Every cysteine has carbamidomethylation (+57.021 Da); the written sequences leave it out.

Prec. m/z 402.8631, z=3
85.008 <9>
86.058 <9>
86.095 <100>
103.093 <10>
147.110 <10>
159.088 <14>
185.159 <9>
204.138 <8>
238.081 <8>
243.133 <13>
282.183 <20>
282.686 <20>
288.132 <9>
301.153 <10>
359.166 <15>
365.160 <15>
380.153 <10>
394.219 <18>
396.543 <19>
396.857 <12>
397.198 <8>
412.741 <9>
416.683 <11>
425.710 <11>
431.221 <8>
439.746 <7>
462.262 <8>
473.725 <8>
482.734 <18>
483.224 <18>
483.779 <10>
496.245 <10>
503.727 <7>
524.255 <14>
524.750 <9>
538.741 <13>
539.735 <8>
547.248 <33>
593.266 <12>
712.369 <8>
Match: LEDHEAHVEK
ID confidence: 95%
Alternatives: none
Formula: C51H79N15O19
Mass error: -0.2 ppm
Backbone bonds with an ion: 5 of 9
From protein: Thioredoxin-like protein Clot (L484_013059, W9QYW1)
Protein positions: 114-123
Stretches of unproven order: D3-H4, E5-H7, V8-E9
Fragment assignments: 86.095 immonium L/I | 147.110 y(1) | 243.133 b(2) | 396.857 precursor-H2O+++ | 416.683 b(7)++ | 473.725 y(8)-H2O++ | 482.734 y(8)++ | 538.741 y(9)-NH3++ | 547.248 y(9)++ | 712.369 y(6)

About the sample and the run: The sample is from Morus alba. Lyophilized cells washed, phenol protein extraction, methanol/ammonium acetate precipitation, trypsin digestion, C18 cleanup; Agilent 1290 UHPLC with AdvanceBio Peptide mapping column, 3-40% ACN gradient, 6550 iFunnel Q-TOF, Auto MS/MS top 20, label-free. Sample conditions: material: suspension culture cells; extract: total protein, phenol extraction, tryptic digest. Digested with trypsin. Instrument = 6550 iFunnel Q-TOF LC/MS; fragmentation = CID.